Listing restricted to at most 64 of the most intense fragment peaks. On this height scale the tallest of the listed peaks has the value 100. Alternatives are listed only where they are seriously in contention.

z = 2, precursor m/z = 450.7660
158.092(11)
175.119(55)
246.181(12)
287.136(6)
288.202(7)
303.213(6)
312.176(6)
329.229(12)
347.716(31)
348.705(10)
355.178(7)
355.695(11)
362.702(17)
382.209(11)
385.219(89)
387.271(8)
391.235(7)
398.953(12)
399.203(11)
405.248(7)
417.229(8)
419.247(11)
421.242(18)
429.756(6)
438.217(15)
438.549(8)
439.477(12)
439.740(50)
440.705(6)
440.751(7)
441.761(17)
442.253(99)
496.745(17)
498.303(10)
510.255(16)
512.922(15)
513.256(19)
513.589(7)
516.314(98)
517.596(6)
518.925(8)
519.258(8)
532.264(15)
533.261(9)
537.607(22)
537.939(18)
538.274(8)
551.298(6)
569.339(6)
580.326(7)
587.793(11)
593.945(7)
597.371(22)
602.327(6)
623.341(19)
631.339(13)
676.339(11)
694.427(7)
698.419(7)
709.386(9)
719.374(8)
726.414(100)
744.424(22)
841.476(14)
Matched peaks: 726.41 b6; 442.25 parent-NH3(2+); 516.31 y4; 385.22 b3; 175.12 y1; 744.42 y6; 441.76 parent-H2O(2+); 631.34 y5; 158.09 y1-NH3; 498.30 y4-H2O; 709.39 b6-NH3; 387.27 y3; 698.42 a6; 288.20 y2
Interpretation: RLDEVLR
Conf.: 0.50
Alternative assignments: RLDEVIR [0.50]
I/L variants: identical fragment masses.
Observed mass: 899.517 Da

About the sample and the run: Recorded for this sample: organism: acid mine drainage microbial community; material: biofilm; time: time point 0; setting: laboratory bioreactor, 40 °C, aerobic. Digestion: trypsin. How were the spectra acquired? On LTQ Orbitrap Velos, using CID.